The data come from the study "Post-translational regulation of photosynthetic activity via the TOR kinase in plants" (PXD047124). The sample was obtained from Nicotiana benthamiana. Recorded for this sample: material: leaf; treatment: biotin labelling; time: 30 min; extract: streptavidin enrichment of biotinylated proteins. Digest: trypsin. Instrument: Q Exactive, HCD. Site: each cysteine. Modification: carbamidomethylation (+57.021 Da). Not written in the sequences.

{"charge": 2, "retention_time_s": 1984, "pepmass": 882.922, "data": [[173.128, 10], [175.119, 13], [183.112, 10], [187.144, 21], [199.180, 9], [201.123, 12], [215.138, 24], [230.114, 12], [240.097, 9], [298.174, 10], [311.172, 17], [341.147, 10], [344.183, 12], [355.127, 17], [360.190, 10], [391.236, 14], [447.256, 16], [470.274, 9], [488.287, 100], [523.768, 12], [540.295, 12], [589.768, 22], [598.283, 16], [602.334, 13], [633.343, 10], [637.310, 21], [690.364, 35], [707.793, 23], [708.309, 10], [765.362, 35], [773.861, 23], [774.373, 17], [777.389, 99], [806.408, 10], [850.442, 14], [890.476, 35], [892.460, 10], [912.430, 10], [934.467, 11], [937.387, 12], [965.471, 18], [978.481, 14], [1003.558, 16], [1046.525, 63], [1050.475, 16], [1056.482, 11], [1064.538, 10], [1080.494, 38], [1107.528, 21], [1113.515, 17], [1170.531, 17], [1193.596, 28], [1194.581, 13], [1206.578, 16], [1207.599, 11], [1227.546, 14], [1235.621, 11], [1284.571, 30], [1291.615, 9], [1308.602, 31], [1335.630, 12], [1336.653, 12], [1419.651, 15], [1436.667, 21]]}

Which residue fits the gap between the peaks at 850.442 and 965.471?
A gap of 115.029 fits aspartate (D), residue mass 115.027.

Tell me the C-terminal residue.
Lysine, symbol K.

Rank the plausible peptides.
VTQQDLDDTFNPPFK (near certain, 99%)

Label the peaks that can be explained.
y4 (488.287), y9 (1080.494), y11 (1308.602), y10 (1193.596), y13-H2O^2 (773.861), y12 (1436.667), y8 (965.471), b3-H2O (311.172), y12-NH3 (1419.651), y3 (391.236), y7 (850.442), y5 (602.334), b2 (201.123), a2 (173.128), b2-H2O (183.112), y4-H2O (470.274)

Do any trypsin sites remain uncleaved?
There are none.

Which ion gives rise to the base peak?
Ion y4 is the peak at m/z 488.287: the last 4 residues (PPFK), charge 1+.